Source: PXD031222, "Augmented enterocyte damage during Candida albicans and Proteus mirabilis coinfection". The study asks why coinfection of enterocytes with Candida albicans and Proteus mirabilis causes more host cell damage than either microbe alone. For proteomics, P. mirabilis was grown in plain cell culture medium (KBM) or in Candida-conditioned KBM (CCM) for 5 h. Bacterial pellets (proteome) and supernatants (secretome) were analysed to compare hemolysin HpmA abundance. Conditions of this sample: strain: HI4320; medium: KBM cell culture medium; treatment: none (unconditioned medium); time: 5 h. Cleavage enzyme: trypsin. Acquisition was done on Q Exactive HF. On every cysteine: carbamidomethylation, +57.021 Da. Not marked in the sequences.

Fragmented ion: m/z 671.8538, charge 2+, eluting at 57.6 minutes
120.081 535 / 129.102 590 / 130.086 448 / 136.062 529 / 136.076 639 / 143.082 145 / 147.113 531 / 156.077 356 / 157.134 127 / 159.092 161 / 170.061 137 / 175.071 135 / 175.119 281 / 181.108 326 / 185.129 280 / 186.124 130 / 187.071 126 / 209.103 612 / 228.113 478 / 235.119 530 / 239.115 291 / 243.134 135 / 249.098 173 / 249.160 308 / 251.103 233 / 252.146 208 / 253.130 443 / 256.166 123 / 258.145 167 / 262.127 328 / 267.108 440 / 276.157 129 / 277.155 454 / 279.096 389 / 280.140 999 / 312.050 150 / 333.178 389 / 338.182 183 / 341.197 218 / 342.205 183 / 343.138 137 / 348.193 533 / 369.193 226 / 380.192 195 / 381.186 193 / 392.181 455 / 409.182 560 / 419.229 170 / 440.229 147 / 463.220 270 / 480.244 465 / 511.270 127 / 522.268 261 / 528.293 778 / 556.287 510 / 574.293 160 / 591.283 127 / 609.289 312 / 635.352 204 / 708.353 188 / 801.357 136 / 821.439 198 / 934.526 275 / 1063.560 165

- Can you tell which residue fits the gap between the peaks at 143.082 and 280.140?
  A difference of 137.058 is observed; it matches histidine (H), residue mass 137.059.

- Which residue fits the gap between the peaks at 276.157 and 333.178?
  Observed 57.021, residue mass 57.021, matched to glycine (G).

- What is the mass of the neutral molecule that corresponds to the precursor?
  Multiplying (m/z − 1.00728) by 2 gives a neutral mass of 1341.693 Da.

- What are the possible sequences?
  AAHEILVEFGEK [very high]

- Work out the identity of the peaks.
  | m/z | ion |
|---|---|
| 120.081 | imm(F) |
| 129.102 | y1-H2O |
| 130.086 | y1-NH3 |
| 143.082 | b2 |
| 147.113 | y1 |
| 252.146 | a3 |
| 258.145 | y2-H2O |
| 262.127 | b3-H2O |
| 276.157 | y2 |
| 280.140 | b3 |
| 333.178 | y3 |
| 342.205 | LVE internal |
| 380.192 | HEI internal |
| 381.186 | a4 |
| 409.182 | b4 |
| 463.220 | y4-NH3 |
| 480.244 | y4 |
| 522.268 | b5 |
| 591.283 | y5-H2O |
| 609.289 | y5 |
| 635.352 | b6 |
| 708.353 | y6 |
| 821.439 | y7 |
| 934.526 | y8 |
| 1063.560 | y9 |

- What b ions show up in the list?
  b2, b3, b4, b5 and b6.

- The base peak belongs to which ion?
  Peak m/z 280.140 -> b3: the first 3 residues (AAH), charge 1+.

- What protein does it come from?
  Exopolyphosphatase (ppx, B4EY93, Proteus mirabilis), residues 225 to 236.